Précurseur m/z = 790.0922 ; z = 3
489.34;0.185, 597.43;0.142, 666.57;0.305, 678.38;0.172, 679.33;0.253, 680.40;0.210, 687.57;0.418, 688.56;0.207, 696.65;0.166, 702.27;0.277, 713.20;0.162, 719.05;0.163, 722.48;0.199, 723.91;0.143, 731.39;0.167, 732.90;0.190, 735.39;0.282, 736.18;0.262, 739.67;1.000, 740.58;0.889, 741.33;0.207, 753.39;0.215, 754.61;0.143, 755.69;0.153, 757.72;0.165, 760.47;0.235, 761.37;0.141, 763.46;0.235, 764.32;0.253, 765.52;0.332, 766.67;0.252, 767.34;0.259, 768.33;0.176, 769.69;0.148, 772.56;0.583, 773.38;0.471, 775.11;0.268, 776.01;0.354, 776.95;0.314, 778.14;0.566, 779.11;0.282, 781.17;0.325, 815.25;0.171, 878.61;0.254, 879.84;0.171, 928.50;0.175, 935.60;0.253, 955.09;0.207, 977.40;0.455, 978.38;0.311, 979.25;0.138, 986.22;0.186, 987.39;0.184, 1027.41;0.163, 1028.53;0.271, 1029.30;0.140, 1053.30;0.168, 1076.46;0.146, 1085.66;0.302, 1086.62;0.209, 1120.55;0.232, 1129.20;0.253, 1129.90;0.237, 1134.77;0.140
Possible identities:
#1 EWPTPVLTIGPTVPSLYLDNR (firm, 98%)
PTMs: none
Chemical formula: C110H170N26O32
Intensity explained: 12%
Bonds covered: 4 of 20
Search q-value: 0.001
Neutral mass: 2367.255 Da
Interpreted peaks:
489.34;0.185 unknown, 597.43;0.142 unknown, 666.57;0.305 y12^2, 678.38;0.172 unknown, 679.33;0.253 unknown, 680.40;0.210 unknown, 687.57;0.418 b13-H2O^2, 688.56;0.207 unknown, 696.65;0.166 b13^2, 702.27;0.277 unknown, 713.20;0.162 unknown, 719.05;0.163 unknown, 722.48;0.199 unknown, 723.91;0.143 unknown, 731.39;0.167 unknown, 732.90;0.190 unknown, 735.39;0.282 unknown, 736.18;0.262 unknown, 739.67;1.000 unknown, 740.58;0.889 unknown, 741.33;0.207 unknown, 753.39;0.215 unknown, 754.61;0.143 unknown, 755.69;0.153 unknown, 757.72;0.165 unknown, 760.47;0.235 unknown, 761.37;0.141 unknown, 763.46;0.235 unknown, 764.32;0.253 unknown, 765.52;0.332 unknown, 766.67;0.252 unknown, 767.34;0.259 unknown, 768.33;0.176 unknown, 769.69;0.148 unknown, 772.56;0.583 unknown, 773.38;0.471 unknown, 775.11;0.268 unknown, 776.01;0.354 unknown, 776.95;0.314 unknown, 778.14;0.566 unknown, 779.11;0.282 unknown, 781.17;0.325 unknown, 815.25;0.171 unknown, 878.61;0.254 unknown, 879.84;0.171 unknown, 928.50;0.175 unknown, 935.60;0.253 unknown, 955.09;0.207 unknown, 977.40;0.455 y8, 978.38;0.311 y8 M+1, 979.25;0.138 unknown, 986.22;0.186 unknown, 987.39;0.184 unknown, 1027.41;0.163 y19^2, 1028.53;0.271 unknown, 1029.30;0.140 unknown, 1053.30;0.168 unknown, 1076.46;0.146 y9, 1085.66;0.302 unknown, 1086.62;0.209 unknown, 1120.55;0.232 unknown, 1129.20;0.253 unknown, 1129.90;0.237 unknown, 1134.77;0.140 unknown

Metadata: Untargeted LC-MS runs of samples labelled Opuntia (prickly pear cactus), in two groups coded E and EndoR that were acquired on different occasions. For digestion, trypsin was used. Ions fragmented via CID. Fragment tolerance: 0.5 m/z.